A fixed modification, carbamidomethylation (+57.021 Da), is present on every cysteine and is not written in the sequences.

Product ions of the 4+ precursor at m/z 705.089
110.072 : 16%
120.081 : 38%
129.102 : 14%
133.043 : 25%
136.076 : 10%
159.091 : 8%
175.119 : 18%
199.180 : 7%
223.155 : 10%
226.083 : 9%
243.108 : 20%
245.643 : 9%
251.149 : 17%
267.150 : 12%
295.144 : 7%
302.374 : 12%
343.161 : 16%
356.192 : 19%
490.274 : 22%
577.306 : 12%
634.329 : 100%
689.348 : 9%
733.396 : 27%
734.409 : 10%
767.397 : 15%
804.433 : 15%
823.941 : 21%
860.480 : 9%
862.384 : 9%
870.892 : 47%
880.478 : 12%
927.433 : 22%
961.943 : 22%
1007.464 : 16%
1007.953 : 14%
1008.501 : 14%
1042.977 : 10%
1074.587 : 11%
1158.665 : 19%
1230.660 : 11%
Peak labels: 634.329: y6, 870.892: b15^2, 120.081: imm. F, 733.396: y7, 133.043: imm. C(cam), 927.433: b16^2, 490.274: y4, 175.119: y1, 251.149: internal IH, 343.161: b3, 110.072: imm. H, 804.433: y8, 577.306: y5, 223.155: internal IH-CO, 1042.977: b18^2, 734.409: y7 iso1, 245.643: y4^2, 862.384: b15-NH3^2
Best candidate: NDLIHAEEGEDRFVDLCAVGSPFAR
Certainty: probable, 90%
Modified residues: only the fixed ones; Intensity explained: 59%; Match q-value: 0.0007; From protein: Voltage-dependent N-type calcium channel subunit alpha-1B (Cacna1b, O55017); Location: 426-450; Taxon: Mus musculus

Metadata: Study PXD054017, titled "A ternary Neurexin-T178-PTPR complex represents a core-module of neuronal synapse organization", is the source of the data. Species listed for the study: Mus musculus and Rattus norvegicus. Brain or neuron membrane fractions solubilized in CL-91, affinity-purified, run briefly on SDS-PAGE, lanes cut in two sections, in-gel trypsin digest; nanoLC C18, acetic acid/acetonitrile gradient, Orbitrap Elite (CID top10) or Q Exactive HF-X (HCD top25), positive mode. Conditions of this sample: material: brain membrane fraction; treatment: none (input membranes); method: Q Exactive HF-X, HCD top25. Proteolytic enzyme: trypsin. Note that fragmentation was by HCD.